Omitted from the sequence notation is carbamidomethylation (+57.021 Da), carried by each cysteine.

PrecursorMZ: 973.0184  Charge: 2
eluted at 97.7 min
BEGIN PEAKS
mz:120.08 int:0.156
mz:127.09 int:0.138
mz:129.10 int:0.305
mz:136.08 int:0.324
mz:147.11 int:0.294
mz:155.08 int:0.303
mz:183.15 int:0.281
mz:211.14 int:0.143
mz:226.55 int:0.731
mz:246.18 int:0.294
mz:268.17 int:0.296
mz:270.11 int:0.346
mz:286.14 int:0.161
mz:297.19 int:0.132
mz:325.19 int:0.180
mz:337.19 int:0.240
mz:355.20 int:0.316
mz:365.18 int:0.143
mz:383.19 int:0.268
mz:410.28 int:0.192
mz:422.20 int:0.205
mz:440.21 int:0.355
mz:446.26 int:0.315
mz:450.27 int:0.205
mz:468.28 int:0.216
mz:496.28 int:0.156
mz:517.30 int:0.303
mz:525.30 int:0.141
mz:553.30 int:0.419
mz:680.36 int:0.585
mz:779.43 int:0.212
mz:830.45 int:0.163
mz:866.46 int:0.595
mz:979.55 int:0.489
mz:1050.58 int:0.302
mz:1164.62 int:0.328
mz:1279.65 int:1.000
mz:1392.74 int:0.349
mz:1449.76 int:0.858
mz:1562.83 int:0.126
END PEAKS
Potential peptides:
  IDGPLGIDNALSVYAAEVK | very strong, 99%
PTMs: none; Precursor mass error: +0.9 ppm; Matched intensity: 82%; Source protein: Phosphotransacetylase (Ferpe_2063, H9UF16); Position in protein: 205-223; Neutral mass: 1944.022 Da; Residues whose order the peaks leave open: I1-G3, A16-E17
Annotation:
- 147.11: y1+
- 246.18: y2+
- 446.26: y4+
- 517.30: y5+
- 680.36: y6+
- 779.43: y7+
- 866.46: y8+
- 979.55: y9+
- 1050.58: y10+
- 1164.62: y11+
- 1279.65: y12+
- 1392.74: y13+
- 1449.76: y14+
- 1562.83: y15+
- 830.45: y16++
- 286.14: b3+
- 383.19: b4+
- 496.28: b5+
- 553.30: b6+
- 129.10: y1-H2O+
- 365.18: b4-H2O+
- 355.20: a4+
- 468.28: a5+
- 525.30: a6+
- 127.09: internal GP-CO
- 155.08: internal GP
- 183.15: internal PL-CO
- 211.14: internal PL
- 268.17: internal GPL
- 270.11: internal DGP
- 325.19: internal GPLG
- 136.08: Imm-Y

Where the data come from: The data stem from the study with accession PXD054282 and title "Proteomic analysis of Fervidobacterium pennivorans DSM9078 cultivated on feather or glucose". The origin of the sample is Fervidobacterium pennivorans DSM 9078. The sample: strain: DSM 9078; genome: CP003260. The digesting enzyme was trypsin. Source instrument: Orbitrap Exploris 480.